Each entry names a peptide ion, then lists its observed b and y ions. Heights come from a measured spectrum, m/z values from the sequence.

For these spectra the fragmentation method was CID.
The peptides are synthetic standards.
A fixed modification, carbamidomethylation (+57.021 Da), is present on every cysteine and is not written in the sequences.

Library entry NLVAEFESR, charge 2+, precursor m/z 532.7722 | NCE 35
• Mz 175.12 Int 1 (y1)
• Mz 228.13 Int 27 (b2)
• Mz 262.15 Int 5 (y2)
• Mz 327.20 Int 54 (b3)
• Mz 334.16 Int 1 (y5^2)
• Mz 391.19 Int 5 (y3)
• Mz 398.24 Int 9 (b4)
• Mz 419.21 Int 3 (y7^2)
• Mz 475.75 Int 3 (y8^2)
• Mz 527.28 Int 1 (b5)
• Mz 538.26 Int 12 (y4)
• Mz 667.30 Int 19 (y5)
• Mz 674.35 Int 3 (b6)
• Mz 738.34 Int 100 (y6)
• Mz 803.39 Int 3 (b7)
• Mz 837.41 Int 81 (y7)
• Mz 890.43 Int 1 (b8)
• Mz 950.49 Int 1 (y8)

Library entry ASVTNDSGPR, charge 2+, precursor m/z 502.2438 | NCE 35
• Mz 159.08 Int 6 (b2)
• Mz 175.12 Int 15 (y1)
• Mz 258.14 Int 11 (b3)
• Mz 266.13 Int 1 (y5^2)
• Mz 272.17 Int 12 (y2)
• Mz 323.15 Int 1 (y6^2)
• Mz 329.19 Int 25 (y3)
• Mz 359.19 Int 17 (b4)
• Mz 373.68 Int 19 (y7^2)
• Mz 416.23 Int 31 (y4)
• Mz 473.24 Int 23 (b5)
• Mz 531.25 Int 18 (y5)
• Mz 588.26 Int 15 (b6)
• Mz 645.30 Int 54 (y6)
• Mz 675.29 Int 6 (b7)
• Mz 732.32 Int 4 (b8)
• Mz 746.34 Int 100 (y7)
• Mz 829.37 Int 9 (b9)
• Mz 845.41 Int 18 (y8)

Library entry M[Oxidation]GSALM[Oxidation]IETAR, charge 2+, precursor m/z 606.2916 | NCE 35
• Mz 175.12 Int 2 (y1)
• Mz 205.06 Int 23 (b2)
• Mz 246.16 Int 8 (y2)
• Mz 292.10 Int 12 (b3)
• Mz 295.17 Int 1 (y5^2)
• Mz 347.20 Int 37 (y3)
• Mz 363.13 Int 9 (b4)
• Mz 368.69 Int 3 (y6^2)
• Mz 425.23 Int 5 (y7^2)
• Mz 460.75 Int 2 (y8^2)
• Mz 476.22 Int 73 (b5)
• Mz 476.25 Int 73 (y4)
• Mz 504.26 Int 7 (y9^2)
• Mz 532.77 Int 2 (y10^2)
• Mz 589.33 Int 57 (y5)
• Mz 623.25 Int 8 (b6)
• Mz 736.34 Int 100 (b7)
• Mz 736.37 Int 100 (y6)
• Mz 849.45 Int 59 (y7)
• Mz 865.38 Int 15 (b8)
• Mz 920.49 Int 59 (y8)
• Mz 966.43 Int 4 (b9)
• Mz 1007.52 Int 17 (y9)
• Mz 1037.46 Int 5 (b10)
• Mz 1064.54 Int 6 (y10)